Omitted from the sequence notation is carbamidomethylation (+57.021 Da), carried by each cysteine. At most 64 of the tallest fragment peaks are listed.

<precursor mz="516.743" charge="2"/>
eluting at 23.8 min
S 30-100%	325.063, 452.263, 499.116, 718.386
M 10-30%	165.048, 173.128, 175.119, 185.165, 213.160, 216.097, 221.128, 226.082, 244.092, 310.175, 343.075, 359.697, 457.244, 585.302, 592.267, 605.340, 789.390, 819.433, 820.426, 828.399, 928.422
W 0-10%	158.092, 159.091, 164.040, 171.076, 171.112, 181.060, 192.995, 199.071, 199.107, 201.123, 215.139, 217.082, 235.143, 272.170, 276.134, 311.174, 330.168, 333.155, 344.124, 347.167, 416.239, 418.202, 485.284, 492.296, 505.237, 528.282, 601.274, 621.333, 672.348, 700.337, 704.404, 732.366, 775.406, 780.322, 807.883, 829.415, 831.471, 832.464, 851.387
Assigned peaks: 310.175 (y(2) +YK) | 457.244 (y(3) +F) | 528.282 (y(4) +A) | 585.302 (y(5) +G) | 732.366 (y(6) +F) | 789.390 (y(7) +G) | 244.092 (b(2) +NE) | 226.082 (b(2)-H2O) | 216.097 (a(2))
ID: NEGFGAFYK - 99%
Modifications: none
Calculated mass: 1031.4712 Da
Share of listed intensity explained: 17%
Observed mass: 1031.471 Da
Order not shown by the fragments: N1-E2, Y8-K9

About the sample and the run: Source organism: Nicotiana benthamiana. The study asks how TOR kinase regulates the chloroplast ppGpp synthase RSH3. Proteomic runs in Nicotiana benthamiana leaves test proximity labelling of proteins by TurboID-LST8 against a TurboID-YFP control (with or without co-expressed RSH3-GFP, 30 min or 2 h biotin). They also map phosphosites on immunoprecipitated RSH3 N-terminal region-GFP after TOR inhibition with AZD-8055 or a mock control. Enzymatic digestion was performed using trypsin. Acquired on Q Exactive with HCD.